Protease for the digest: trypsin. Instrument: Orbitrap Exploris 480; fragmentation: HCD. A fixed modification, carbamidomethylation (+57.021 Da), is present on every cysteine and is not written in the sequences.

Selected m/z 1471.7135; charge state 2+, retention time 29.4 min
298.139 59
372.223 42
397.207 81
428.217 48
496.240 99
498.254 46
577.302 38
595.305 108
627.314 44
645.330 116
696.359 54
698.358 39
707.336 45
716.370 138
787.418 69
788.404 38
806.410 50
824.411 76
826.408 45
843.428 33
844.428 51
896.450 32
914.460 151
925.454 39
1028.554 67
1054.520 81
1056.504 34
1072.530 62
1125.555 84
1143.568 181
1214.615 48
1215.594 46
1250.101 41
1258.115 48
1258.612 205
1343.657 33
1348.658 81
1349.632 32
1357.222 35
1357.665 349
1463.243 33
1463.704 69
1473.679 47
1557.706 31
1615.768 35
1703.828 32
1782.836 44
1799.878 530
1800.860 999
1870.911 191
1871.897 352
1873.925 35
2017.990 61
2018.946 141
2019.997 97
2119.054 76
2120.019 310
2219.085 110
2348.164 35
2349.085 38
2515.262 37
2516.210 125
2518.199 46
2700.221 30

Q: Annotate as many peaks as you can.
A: b18 1799.878, y18 1870.911, b11 1143.568, y6 716.370, y5 645.330, internal PTPAEV 595.305, internal PTPAE 496.240, b11-H2O 1125.555, internal PAEV 397.207, y26-NH3^2 1348.658, b10-H2O 1054.520, b8 824.411, y20 2119.054, y7 787.418, y9 1028.554, b10 1072.530, y19 2017.990, internal PAE 298.139, b8-H2O 806.410, y24^2 1258.115, y11 1214.615, b4 428.217, internal PAEVT 498.254, b7-H2O 707.336, b18-NH3 1782.836, y3 372.223, b9 925.454, y24 2515.262, y15 1615.768, y12 1343.657

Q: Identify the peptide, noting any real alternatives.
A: TQPTPAEVTFAPSGNTEADQLAACLQPK
Estimated confidence: 99%

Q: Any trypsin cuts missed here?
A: None present.

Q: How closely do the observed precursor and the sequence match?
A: Error -0.1 ppm vs. calculated m/z 1471.7137.

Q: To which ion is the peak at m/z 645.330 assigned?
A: m/z 645.330, ion y5, the last 5 residues (CLQPK), charge 1+.